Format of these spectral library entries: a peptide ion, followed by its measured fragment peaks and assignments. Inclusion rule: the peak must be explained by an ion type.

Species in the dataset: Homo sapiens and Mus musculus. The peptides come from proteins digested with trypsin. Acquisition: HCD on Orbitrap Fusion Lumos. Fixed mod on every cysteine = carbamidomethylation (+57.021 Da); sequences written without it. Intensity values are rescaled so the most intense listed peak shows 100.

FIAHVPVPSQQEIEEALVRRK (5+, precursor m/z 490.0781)
{233.165, 13} = a2
{333.192, 11} = b6++
{431.253, 12} = b8++
{436.278, 23} = y7++
{469.258, 16} = b4
{500.799, 75} = y8++
{557.341, 100} = y9++
{561.645, 14} = y14+++
{568.327, 45} = b5
{612.855, 21} = y10-H2O++
{621.861, 83} = y10++
{665.376, 11} = b6
{677.379, 30} = y11-NH3++
{685.891, 42} = y11++
{764.445, 74} = b7
Certainty: confident

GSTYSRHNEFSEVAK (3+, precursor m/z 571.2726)
{145.061, 9} = b2
{147.113, 26} = y1
{200.140, 5} = y2-H2O
{218.150, 27} = y2
{228.098, 25} = b3-H2O
{317.219, 13} = y3
{395.186, 7} = b7++
{452.208, 13} = b8++
{489.573, 12} = y12+++
{516.729, 26} = b9++
{523.255, 42} = y13+++
{530.757, 5} = y9++
{533.294, 16} = y5
{552.266, 20} = y14+++
{565.270, 17} = precursor-H2O+++
{565.601, 22} = precursor-NH3+++
{590.263, 11} = b10++
{608.808, 8} = y10++
{624.773, 7} = b11-H2O++
{625.281, 9} = b11-H2O++ isotope
{633.779, 11} = b11++
{643.811, 9} = y11-NH3++
{652.322, 73} = y11++
{680.362, 30} = y6
{689.295, 24} = b12-H2O++
{698.300, 50} = b12++
{725.341, 12} = y12-NH3++
{733.854, 100} = y12++
{747.835, 20} = b13++
{775.869, 8} = y13-NH3++
{783.353, 11} = b14++
{784.379, 66} = y13++
{789.365, 17} = b7
{809.404, 14} = y7
{923.446, 14} = y8
{1060.505, 5} = y9
Certainty: confident